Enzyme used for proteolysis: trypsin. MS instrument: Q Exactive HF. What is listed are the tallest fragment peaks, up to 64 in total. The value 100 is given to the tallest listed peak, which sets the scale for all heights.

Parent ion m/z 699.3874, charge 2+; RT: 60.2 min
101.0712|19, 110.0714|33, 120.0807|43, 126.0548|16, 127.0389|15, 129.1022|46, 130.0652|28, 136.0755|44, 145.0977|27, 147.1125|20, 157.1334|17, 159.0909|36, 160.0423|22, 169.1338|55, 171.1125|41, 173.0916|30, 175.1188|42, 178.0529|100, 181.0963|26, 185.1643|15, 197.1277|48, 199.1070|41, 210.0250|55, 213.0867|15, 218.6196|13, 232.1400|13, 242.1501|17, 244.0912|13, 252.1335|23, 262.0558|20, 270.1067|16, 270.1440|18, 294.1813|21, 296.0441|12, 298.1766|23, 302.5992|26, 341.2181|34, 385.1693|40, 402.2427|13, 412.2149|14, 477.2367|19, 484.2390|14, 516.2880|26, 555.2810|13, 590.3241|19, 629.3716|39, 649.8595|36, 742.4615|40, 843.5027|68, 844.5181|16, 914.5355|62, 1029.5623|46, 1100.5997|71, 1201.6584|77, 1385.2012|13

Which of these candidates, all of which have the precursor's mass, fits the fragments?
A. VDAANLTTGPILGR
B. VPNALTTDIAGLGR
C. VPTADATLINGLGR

C: VPTADATLINGLGR. The b and y ions that match come to 3 for A, 6 for B and 16 for C.

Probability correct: 0.90
Fragment matches: {"175.1188": "y1", "232.1400": "y2", "402.2427": "y4", "516.2880": "y5", "629.3716": "y6", "742.4615": "y7", "843.5027": "y8", "914.5355": "y9", "1029.5623": "y10", "1100.5997": "y11", "1201.6584": "y12", "649.8595": "y13++", "197.1277": "b2", "298.1766": "b3", "484.2390": "b5", "555.2810": "b6", "169.1338": "a2", "145.0977": "TA-CO internal", "171.1125": "GL internal", "173.0916": "TA internal", "181.0963": "PT-H2O internal", "199.1070": "PT internal", "252.1335": "PTA-H2O internal", "270.1440": "PTA internal", "341.2181": "LIN internal", "385.1693": "PTAD internal", "844.5181": "y8 isotope"}